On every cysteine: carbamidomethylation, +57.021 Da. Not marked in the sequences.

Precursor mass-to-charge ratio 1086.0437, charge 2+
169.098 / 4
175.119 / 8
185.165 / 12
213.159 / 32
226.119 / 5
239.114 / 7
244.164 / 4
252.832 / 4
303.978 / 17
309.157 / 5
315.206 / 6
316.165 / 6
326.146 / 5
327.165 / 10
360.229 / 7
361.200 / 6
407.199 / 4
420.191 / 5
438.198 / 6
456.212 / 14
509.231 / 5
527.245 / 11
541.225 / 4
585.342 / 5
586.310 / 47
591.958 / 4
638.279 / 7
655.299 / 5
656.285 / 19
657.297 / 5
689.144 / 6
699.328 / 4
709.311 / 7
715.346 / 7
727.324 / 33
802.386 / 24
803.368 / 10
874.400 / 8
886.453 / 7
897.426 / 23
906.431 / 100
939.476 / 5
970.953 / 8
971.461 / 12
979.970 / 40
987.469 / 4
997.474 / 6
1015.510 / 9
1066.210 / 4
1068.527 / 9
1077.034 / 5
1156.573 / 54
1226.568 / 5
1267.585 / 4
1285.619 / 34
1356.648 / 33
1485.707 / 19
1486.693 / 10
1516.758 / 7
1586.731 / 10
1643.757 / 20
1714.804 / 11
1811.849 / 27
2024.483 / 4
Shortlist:
1) VLFPAGTEAEAPSVSEPGAWR	99%
Formula: C98H147N25O31
Calculated mass: 2170.0695 Da
Explained intensity: 74%
Backbone bonds with an ion: 14 of 20
Protein's organism: Bos taurus
Order not fixed by the main ion series: V1-L2, A11-V14, P17-A19
Assignments: internal-PA = 169.098 | y1 = 175.119 | a2 = 185.165 | b2 = 213.159 | internal-PAG = 226.119 | internal-FPA = 316.165 | internal-PAGT = 327.165 | b3 = 360.229 | y2 = 361.200 | internal-PAGTE = 456.212 | internal-PAGTEA = 527.245 | b6 = 585.342 | y5 = 586.310 | y6 = 715.346 | y7 = 802.386 | b9 = 886.453 | y18-H2O^2+ = 897.426 | y18^2+ = 906.431 | y19-H2O^2+ = 970.953 | y9-NH3 = 971.461 | y19^2+ = 979.970 | b10 = 1015.510 | b11-H2O = 1068.527 | parent-H2O^2+ = 1077.034 | y11 = 1156.573 | y12-H2O = 1267.585 | y12 = 1285.619 | y13 = 1356.648 | y14 = 1485.707 | y15 = 1586.731 | y16 = 1643.757 | y17 = 1714.804 | y18 = 1811.849

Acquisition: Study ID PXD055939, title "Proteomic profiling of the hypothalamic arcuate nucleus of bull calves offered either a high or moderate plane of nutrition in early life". The analysed material came from Bos taurus. Conditions of this sample: material: hypothalamic arcuate nucleus. Peptides were generated by digestion with trypsin. MS/MS on Q Exactive HF, fragmentation by HCD.